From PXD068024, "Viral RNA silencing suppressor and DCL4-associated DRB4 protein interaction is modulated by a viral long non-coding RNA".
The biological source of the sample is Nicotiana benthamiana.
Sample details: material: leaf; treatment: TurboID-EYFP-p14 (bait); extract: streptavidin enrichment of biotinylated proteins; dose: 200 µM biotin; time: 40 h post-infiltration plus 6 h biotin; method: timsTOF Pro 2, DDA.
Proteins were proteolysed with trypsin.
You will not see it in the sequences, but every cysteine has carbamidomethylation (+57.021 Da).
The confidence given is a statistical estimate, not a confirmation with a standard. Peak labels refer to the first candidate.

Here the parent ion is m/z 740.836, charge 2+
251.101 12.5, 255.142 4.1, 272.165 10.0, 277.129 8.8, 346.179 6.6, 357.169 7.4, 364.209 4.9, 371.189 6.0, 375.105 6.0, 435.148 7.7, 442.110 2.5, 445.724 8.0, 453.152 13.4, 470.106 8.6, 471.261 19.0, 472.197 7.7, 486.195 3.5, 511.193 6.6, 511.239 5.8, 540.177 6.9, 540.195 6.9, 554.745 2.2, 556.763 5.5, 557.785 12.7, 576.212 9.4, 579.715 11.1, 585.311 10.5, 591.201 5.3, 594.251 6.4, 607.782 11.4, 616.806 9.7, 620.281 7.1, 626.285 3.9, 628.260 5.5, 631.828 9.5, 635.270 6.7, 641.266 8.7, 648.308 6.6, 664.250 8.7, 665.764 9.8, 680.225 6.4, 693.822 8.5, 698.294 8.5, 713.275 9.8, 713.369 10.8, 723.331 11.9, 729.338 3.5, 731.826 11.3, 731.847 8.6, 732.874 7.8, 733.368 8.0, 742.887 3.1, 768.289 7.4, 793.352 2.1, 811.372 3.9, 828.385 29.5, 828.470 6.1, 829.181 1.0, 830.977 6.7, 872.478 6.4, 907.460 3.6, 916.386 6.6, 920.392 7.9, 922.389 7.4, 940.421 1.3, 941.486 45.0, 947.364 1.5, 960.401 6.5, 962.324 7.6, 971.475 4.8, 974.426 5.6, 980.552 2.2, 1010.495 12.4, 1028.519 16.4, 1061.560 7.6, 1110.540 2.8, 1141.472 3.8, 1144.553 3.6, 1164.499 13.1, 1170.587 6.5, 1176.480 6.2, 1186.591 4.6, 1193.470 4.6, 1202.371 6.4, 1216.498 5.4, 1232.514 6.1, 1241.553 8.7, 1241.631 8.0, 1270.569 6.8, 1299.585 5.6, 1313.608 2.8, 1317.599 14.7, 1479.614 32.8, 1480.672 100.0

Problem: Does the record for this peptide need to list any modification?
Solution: No modification to report.

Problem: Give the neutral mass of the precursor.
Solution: 1479.657 Da, where the mass equals 2 times (m/z − 1.00728).

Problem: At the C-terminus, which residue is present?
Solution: R, that is, arginine.

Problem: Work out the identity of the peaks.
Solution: prec at 1480.672, y8 at 941.486, y7 at 828.385, y4 at 471.261, y9 at 1028.519, y12 at 1317.599, b2 at 251.101, y9-H2O at 1010.495, prec-H2O(2+) at 731.826, y6 at 713.369, y5 at 585.311, b4-H2O at 435.148, b5 at 540.195, b6-H2O at 635.270, y12-H2O at 1299.585, y2-NH3 at 255.142, y7-NH3 at 811.372, int. DQNQ at 486.195

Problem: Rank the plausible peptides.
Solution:
1. YSSDSLDQNQAPR: almost certain